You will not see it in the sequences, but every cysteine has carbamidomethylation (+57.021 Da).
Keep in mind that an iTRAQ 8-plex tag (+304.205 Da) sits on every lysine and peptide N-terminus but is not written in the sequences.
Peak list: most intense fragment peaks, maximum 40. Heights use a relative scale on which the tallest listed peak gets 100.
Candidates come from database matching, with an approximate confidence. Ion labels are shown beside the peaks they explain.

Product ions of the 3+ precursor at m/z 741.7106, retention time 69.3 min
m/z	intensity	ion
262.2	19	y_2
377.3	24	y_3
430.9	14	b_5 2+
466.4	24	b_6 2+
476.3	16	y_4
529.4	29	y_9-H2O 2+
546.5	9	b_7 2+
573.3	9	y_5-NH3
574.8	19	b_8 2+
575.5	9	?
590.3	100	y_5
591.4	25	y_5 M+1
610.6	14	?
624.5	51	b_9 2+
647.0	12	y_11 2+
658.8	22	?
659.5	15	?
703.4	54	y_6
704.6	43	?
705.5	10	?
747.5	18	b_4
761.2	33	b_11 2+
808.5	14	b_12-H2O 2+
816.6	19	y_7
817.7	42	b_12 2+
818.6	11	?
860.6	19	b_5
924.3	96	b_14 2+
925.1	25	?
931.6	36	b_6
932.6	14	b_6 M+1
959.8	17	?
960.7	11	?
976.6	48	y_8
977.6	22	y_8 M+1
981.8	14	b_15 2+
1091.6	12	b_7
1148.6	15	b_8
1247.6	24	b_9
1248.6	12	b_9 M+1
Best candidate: NAQELACGVCLLNVDSR
Certainty: 99%
Not ruled out: none
PTMs: only the fixed ones; Chemical formula: C84[13C]7H155N28[15N]O31S2; Calculated monoisotopic mass: 2222.1090 Da; Explained intensity: 83%; Cleavages seen: 12 of 16; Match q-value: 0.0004; From protein: Synergin gamma (Synrg, Q9JKC9); Location: 1256-1272; Order not fixed by the main ion series: N1-E4, S16-R17

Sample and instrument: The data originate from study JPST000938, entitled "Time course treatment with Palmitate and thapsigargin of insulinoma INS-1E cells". The sample originates from Rattus rattus. The sample: material: INS-1E insulinoma cells; strain: INS-1E. Digestion was done with trypsin. Acquired on LTQ Orbitrap Velos with CID. MS2 resolution: low (0.5 m/z tolerance).